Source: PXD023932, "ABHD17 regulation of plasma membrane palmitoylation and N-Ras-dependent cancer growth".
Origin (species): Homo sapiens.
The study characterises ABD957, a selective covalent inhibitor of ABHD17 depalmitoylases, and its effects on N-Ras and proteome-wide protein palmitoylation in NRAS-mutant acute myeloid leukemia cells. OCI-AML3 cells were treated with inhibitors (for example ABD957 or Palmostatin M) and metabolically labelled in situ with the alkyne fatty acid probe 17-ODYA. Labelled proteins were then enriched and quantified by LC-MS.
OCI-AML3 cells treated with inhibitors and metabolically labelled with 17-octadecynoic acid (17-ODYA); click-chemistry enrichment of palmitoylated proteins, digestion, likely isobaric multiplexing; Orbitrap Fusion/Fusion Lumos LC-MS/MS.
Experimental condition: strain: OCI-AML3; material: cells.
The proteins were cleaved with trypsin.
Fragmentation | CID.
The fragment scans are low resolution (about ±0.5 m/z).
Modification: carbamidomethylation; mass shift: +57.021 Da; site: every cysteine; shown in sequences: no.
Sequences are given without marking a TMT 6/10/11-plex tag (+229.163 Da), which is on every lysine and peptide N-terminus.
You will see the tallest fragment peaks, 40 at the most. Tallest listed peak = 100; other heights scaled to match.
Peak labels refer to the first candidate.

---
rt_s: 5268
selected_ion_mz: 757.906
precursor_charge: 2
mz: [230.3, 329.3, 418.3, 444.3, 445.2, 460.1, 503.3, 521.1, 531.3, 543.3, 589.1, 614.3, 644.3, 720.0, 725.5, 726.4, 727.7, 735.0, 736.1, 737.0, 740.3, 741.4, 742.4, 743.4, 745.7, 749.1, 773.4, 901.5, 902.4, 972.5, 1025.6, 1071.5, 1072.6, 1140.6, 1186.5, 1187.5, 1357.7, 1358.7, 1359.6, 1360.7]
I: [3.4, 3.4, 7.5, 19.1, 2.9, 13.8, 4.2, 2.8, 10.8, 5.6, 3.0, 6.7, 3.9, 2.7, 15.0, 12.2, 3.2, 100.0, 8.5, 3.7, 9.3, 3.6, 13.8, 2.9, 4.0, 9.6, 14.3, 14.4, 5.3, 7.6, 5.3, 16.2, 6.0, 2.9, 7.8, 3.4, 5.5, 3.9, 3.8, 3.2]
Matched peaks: 460.1 [y4]; 614.3 [y6 +PG]; 742.4 [y7 +Q]; 972.5 [y9 +TE]; 1071.5 [y10 +V]; 1186.5 [y11 +D]; 329.3 [b1 +V]; 444.3 [b2 +D]; 543.3 [b3 +V]; 644.3 [b4 +T]; 773.4 [b5 +E]; 901.5 [b6 +Q]; 1140.6 [a9]; 749.1 [precursor-18^2+]; 445.2 [b2 isotope]; 743.4 [y7 isotope]; 902.4 [b6 isotope]; 1072.6 [y10 isotope]; 1187.5 [y11 isotope]
Possible identities:
- VDVTEQPGLS[+27.9949]GR (favoured, 80%)